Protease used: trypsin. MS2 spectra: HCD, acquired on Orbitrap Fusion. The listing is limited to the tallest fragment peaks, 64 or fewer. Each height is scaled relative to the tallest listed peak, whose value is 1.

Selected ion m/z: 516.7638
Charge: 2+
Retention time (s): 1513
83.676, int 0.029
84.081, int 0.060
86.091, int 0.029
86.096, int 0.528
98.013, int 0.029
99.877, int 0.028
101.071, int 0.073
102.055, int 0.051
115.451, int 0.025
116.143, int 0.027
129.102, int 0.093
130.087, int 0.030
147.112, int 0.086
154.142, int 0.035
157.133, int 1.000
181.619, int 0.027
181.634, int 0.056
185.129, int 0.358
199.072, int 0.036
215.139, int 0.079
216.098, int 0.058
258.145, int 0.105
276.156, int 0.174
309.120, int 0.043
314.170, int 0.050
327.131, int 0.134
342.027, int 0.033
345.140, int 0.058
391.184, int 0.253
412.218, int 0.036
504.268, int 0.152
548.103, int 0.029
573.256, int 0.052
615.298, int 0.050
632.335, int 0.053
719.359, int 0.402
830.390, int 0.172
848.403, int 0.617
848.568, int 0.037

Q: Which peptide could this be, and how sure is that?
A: ALESQIDEK - secure

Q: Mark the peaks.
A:
m/z 147.112: y1
m/z 276.156: y2
m/z 391.184: y3
m/z 504.268: y4
m/z 719.359: y6
m/z 848.403: y7
m/z 185.129: b2
m/z 314.170: b3
m/z 129.102: y1-H2O
m/z 130.087: y1-NH3
m/z 258.145: y2-H2O
m/z 615.298: y5-NH3
m/z 830.390: y7-H2O
m/z 157.133: a2
m/z 216.098: int(SQ)
m/z 327.131: int(ESQ-H2O)
m/z 345.140: int(ESQ)
m/z 84.081: immonium K-NH3
m/z 86.096: immonium L/I
m/z 101.071: immonium Q
m/z 102.055: immonium E